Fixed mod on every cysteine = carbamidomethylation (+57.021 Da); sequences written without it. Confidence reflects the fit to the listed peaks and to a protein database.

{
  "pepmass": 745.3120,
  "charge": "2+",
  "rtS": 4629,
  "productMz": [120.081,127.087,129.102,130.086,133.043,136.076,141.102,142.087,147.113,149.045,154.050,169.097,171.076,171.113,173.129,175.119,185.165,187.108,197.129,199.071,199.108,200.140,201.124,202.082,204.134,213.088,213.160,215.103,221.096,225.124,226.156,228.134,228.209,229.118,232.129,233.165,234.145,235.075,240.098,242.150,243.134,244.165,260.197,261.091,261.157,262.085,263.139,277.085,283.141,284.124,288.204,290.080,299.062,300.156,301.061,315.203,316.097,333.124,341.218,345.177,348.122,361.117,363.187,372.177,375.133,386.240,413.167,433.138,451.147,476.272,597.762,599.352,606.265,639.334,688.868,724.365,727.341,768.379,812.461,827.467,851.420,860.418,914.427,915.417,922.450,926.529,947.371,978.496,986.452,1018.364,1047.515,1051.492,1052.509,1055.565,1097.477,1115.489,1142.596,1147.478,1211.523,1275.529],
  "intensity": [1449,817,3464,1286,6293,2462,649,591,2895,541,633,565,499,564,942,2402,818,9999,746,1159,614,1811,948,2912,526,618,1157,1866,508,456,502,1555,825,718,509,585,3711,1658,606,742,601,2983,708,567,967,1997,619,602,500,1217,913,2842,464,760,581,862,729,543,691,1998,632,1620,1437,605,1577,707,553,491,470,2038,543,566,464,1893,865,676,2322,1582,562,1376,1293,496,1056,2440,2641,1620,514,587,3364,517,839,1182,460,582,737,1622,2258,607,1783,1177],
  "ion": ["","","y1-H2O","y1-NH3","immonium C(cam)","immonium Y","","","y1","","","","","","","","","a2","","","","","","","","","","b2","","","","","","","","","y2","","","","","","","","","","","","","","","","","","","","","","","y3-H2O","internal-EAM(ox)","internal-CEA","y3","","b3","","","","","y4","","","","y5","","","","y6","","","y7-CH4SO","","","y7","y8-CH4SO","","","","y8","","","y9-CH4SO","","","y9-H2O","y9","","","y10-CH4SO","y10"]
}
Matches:
  DVCEAM(ox)EYLESK (confident, 99%)
PTMs: oxidation on M6 | Matched intensity: 47% | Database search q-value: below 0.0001 | From protein: Tyrosine-protein kinase BTK (BTK, Q06187) | Residues: 504-515 | Species: Homo sapiens | Order taken from the database: D1-V2

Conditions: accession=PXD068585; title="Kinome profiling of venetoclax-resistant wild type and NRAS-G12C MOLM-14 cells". Sampled organism(s): Homo sapiens. Recorded for this sample: strain: MOLM-14; material: cells; genotype: NRAS G12C; extract: multiplexed kinase inhibitor bead enrichment. Protease used: trypsin. Instrument = Q Exactive HF; fragmentation = HCD.